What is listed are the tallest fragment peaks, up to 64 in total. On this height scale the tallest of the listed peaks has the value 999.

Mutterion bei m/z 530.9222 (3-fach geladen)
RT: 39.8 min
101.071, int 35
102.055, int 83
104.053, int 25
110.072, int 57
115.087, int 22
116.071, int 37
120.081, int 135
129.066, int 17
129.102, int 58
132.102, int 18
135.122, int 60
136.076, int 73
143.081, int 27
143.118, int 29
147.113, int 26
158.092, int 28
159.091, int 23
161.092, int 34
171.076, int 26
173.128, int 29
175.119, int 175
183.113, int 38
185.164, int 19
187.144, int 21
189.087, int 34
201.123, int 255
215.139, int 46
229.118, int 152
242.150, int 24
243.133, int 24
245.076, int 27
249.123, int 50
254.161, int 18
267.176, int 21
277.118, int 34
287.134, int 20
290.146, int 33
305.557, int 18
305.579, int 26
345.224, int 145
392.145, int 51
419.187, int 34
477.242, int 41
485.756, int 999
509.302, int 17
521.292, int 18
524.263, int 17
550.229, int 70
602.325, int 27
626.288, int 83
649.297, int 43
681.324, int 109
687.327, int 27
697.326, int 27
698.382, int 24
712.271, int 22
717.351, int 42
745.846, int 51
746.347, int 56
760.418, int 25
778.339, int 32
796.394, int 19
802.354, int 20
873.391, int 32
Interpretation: DEMHAQLQELENK(+6)
Conf.: 0.35
Could also be: anything else [0.65]
What each peak is:
267.176,y2
509.302,y4
245.076,b2
712.271,b6
135.122,y1-H2O
101.071,imm Q
102.055,imm E
104.053,imm M
110.072,imm H

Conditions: The analysed material came from Mus musculus. Sample conditions: treatment: pulsed SILAC heavy lysine diet. Proteins were proteolysed with trypsin. Fragmentation was done with HCD.